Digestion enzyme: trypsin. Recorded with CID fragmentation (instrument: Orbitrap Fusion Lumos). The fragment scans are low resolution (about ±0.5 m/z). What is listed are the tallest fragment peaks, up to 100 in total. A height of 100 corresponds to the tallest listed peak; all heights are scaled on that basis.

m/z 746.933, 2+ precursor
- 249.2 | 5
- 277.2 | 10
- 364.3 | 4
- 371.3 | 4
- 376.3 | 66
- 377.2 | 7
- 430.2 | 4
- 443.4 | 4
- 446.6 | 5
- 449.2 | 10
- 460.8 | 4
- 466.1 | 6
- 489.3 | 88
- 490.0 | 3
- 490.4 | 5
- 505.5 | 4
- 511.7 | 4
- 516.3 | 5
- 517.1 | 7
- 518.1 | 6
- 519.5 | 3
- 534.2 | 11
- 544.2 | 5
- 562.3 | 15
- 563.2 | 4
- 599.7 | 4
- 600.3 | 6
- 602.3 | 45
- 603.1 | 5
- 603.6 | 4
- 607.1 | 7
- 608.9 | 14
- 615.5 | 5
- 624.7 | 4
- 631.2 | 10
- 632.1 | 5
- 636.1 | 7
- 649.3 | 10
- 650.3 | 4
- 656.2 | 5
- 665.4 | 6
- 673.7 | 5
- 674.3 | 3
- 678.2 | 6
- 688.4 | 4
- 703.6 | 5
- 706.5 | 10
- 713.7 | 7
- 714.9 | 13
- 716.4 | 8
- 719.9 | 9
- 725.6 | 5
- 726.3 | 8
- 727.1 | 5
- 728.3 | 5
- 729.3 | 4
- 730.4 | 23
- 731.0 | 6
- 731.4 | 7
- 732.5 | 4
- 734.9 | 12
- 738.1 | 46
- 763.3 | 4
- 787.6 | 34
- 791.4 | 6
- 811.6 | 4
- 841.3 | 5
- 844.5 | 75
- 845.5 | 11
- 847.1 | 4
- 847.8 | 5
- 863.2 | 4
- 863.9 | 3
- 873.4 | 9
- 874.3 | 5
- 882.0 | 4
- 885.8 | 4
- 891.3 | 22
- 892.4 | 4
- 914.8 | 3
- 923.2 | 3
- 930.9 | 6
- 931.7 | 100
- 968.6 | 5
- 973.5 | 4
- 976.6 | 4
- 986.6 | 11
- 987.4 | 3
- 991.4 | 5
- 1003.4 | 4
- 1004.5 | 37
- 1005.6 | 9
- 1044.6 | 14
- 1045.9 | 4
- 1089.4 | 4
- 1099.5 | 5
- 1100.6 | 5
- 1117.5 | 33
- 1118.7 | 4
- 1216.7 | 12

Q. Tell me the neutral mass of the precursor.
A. The calculation (m/z − 1.00728) × 2 returns 1491.851 Da.

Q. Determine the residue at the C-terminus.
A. The residue is lysine (K).

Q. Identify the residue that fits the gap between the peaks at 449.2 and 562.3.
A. The difference is 113.1, which corresponds to leucine or isoleucine (L/I), residue mass 113.1.

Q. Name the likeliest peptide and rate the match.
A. YLGDLSGGQILK(+229.16) - very strong

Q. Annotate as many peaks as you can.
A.
277.2,b2
376.3,y1
377.2,y1 isotope
449.2,b4
489.3,y2
534.2,a5
544.2,b5-H2O
562.3,b5
563.2,b5 isotope
602.3,y3
608.9,y10^2
631.2,b6-H2O
632.1,b6-H2O isotope
649.3,b6
650.3,b6 isotope
688.4,b7-H2O
730.4,y4
738.1,precursor-H2O^2
763.3,b8
787.6,y5
844.5,y6
845.5,y6 isotope
873.4,b9-H2O
891.3,b9
892.4,b9 isotope
931.7,y7
986.6,b10-H2O
1004.5,b10
1005.6,b10 isotope
1044.6,y8
1099.5,b11-H2O
1117.5,b11
1118.7,b11 isotope
1216.7,y10

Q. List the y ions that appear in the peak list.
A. y1, y2, y3, y4, y5, y6, y7, y8 and y10.

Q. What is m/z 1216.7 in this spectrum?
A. That's y10 at m/z 1216.7, in other words the last 10 residues (GDLSGGQILK), charge 1+.

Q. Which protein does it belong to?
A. heme oxygenase (biliverdin-producing) (ho1, B1X4P5), residues 128 to 139 (not unique: other genes encoding it, 1).

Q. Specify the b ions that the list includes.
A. b2, b4, b5, b6, b8, b9, b10 and b11.